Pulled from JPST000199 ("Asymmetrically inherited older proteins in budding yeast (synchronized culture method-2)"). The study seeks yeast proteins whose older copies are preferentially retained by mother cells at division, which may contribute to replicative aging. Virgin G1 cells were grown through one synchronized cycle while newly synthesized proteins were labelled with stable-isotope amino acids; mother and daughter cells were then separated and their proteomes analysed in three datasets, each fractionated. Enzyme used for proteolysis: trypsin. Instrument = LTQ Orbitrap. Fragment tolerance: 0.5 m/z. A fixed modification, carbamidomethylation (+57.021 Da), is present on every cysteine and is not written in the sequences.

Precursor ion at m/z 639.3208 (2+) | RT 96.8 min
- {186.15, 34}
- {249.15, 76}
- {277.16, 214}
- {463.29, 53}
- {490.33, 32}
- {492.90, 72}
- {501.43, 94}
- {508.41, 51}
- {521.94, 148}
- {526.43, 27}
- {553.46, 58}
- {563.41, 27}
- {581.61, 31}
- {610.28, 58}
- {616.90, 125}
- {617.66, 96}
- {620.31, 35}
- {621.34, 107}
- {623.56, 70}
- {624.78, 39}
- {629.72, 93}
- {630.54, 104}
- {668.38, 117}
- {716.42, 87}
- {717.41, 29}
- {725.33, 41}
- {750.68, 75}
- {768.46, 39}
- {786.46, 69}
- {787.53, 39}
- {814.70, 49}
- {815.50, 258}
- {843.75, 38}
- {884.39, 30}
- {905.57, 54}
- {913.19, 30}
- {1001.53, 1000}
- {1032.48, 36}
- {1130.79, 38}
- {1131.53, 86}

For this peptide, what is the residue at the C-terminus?
K = lysine.

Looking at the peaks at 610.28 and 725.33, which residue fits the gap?
Spacing 115.05 -> aspartate (D), residue mass 115.03.

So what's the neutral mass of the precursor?
1276.627 Da, the result of (m/z minus 1.00728) times 2.

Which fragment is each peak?
249.15: a2, 277.16: b2, 463.29: b3, 501.43: y8^2, 553.46: y5, 610.28: b4, 630.54: precursor-18^2, 668.38: y6, 725.33: b5, 815.50: y7, 1001.53: y8

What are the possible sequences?
FEWFDGMLVK[Label:13C(6)]
Certainty: 0.99

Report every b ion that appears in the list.
b2, b3, b4 and b5.

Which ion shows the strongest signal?
m/z 1001.53 represents y8, namely the last 8 residues (WFDGMLVK), charge 1+.

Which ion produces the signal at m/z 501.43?
m/z 501.43 represents y8^2, namely the last 8 residues (WFDGMLVK), charge 2+.

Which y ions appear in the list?
y5, y6, y7 and y8.